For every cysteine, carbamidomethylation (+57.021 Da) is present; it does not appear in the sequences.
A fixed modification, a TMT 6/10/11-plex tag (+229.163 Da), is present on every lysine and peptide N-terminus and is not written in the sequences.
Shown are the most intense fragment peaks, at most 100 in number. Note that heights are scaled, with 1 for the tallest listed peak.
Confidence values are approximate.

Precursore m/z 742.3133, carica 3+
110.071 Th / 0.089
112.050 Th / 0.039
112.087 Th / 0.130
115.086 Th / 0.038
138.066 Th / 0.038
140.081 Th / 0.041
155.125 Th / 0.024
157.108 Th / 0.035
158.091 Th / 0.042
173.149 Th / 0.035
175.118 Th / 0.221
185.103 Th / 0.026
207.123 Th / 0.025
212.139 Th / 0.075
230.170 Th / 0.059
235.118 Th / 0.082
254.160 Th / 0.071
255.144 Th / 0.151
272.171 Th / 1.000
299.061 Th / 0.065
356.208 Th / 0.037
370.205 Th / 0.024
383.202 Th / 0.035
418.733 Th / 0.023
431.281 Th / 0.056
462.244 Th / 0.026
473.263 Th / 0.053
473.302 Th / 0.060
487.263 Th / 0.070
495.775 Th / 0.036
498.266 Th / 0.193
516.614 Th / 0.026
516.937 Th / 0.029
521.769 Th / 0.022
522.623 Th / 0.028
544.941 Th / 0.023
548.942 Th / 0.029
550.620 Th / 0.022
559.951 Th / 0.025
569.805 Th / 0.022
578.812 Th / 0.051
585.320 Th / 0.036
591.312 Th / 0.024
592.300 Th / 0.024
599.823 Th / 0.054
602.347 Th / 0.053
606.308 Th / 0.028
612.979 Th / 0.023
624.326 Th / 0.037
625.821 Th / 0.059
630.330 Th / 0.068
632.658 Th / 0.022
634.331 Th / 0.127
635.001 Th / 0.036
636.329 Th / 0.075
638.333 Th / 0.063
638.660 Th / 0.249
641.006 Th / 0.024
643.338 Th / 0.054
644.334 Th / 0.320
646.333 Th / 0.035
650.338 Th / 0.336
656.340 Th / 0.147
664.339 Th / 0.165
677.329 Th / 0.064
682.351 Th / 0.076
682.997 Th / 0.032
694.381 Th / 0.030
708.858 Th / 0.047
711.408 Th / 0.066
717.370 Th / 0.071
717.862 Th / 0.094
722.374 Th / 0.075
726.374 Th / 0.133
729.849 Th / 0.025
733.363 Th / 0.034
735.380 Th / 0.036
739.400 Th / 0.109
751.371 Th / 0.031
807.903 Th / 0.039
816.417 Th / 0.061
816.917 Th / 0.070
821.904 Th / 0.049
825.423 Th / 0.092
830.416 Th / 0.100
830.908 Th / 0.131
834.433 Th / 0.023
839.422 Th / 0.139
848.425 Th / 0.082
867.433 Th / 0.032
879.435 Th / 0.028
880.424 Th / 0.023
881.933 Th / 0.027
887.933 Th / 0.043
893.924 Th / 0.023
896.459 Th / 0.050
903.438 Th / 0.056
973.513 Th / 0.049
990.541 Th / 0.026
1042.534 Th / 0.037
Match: SREHPHS[+79.9663]RS[+79.9663]PS[+79.9663]PEPR 98%
Elemental formula: C80[13C]4H137N29[15N]O35P3
Monoisotopic mass: 2223.9180 Da
Explained intensity: 39%
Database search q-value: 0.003
From protein: Tight junction protein 2 (TJP2, Q9UDY2)
Residues: 286-300
Protein's organism: Homo sapiens
Precursor neutral mass: 2223.918 Da
Order not fixed by the main ion series: S1-R2, S7-S11, P12-E13
Labelled peaks: {"175.118": "y1+ +R", "272.171": "y2+ +P", "498.266": "y4+ +PE", "473.302": "b2+ +SR", "602.347": "b3+ +E", "739.400": "b4+ +H", "370.205": "b4++", "418.733": "b5++ +P", "973.513": "b6+ +H", "487.263": "b6++", "157.108": "y1-H2O+", "158.091": "y1-NH3+", "254.160": "y2-H2O+", "255.144": "y2-NH3+", "383.202": "y3-H2O+", "664.339": "y6-H3PO4+", "585.320": "b3-NH3+", "722.374": "b4-NH3+", "1042.534": "b7-H3PO4+", "521.769": "b7-H3PO4++", "599.823": "b8-H3PO4++", "711.408": "a4+", "110.071": "imm. H", "112.087": "imm. R-NH3", "230.170": "whole tag"}

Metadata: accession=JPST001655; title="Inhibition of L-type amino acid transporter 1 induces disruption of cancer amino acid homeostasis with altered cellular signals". This sample is of Homo sapiens origin. Sample conditions: material: biliary tract cancer cells; strain: KKU-100; time: 15 min; extract: Fe(III)-IMAC phosphopeptide enrichment. The proteins had been digested by trypsin. The peptides were measured on Q Exactive.